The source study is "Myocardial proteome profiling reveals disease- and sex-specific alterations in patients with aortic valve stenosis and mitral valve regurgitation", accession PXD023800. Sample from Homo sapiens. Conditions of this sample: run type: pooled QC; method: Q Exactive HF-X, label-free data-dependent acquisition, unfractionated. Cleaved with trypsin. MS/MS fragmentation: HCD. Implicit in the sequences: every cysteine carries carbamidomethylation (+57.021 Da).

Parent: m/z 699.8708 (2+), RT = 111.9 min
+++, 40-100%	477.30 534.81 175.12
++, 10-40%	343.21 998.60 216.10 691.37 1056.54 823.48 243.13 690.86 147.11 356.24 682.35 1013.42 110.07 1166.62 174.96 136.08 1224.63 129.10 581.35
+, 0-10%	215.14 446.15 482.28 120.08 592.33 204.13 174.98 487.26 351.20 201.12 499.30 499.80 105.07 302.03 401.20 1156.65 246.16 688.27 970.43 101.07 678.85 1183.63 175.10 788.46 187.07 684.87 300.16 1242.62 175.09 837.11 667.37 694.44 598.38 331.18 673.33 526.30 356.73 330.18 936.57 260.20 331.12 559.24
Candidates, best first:
1. SQDDLEIVRPAR (very strong)
PTMs: none
Chemical formula: C58H99N19O21
Monoisotopic mass: 1397.7263 Da
Matched intensity: 62%
Source protein: Titin (TTN, Q8WZ42)
Organism: Homo sapiens
Precursor neutral mass: 1397.727 Da
Cleavage: one end was not made by the enzyme
Ions assigned: 101.07 Q immonium, 175.12 y1, 215.14 internal-LE-CO, 216.10 b2, 243.13 internal-LE, 246.16 y2, 331.12 b3, 343.21 y3, 356.24 y6++, 446.15 b4, 477.30 y8++, 482.28 y4-NH3, 499.30 y4, 526.30 y9-NH3++, 534.81 y9++, 559.24 b5, 581.35 y5-NH3, 592.33 y10++, 598.38 y5, 688.27 b6, 690.86 precursor-H2O++, 691.37 precursor-NH3++, 694.44 y6-NH3, 823.48 y7-NH3, 936.57 y8-NH3, 1056.54 b9, 1166.62 y10-NH3, 1224.63 b11